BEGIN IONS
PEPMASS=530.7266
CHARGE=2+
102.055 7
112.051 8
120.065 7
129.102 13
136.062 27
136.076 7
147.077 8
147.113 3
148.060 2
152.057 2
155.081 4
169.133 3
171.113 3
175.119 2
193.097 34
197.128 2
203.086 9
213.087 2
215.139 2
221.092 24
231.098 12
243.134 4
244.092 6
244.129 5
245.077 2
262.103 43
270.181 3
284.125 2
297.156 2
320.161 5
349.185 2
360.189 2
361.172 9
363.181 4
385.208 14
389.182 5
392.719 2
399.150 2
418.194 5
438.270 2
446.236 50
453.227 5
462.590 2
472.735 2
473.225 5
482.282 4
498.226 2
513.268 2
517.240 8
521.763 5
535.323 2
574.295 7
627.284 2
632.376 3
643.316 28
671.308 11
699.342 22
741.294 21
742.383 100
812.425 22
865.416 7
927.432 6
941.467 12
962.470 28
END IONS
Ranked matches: {"GYVS(ph)QPSSR": "very high"}
Mods: phosphorylation on S4 | Theoretical neutral mass: 1059.4386 Da | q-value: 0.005 | Precursor neutral mass: 1059.439 Da
Identified fragments:
ion	m/z
Y immonium	136.076
y1+	175.119
a2+	193.097
b2+	221.092
b3+	320.161
y3+	349.185
b4-H3PO4+	389.182
y4+	446.236
y8-H3PO4++	453.227
b5-H3PO4+	517.240
y5+	574.295
y6-H3PO4+	643.316
y6+	741.294
y7-H3PO4+	742.383

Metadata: The sample comes from Exaiptasia diaphana. The sample: material: whole anemones; extract: TiO2 phosphopeptide enrichment after high pH fractionation. Proteins were subjected to digestion with trypsin. Fragments with a clear isotope pattern were recalculated as singly charged ions.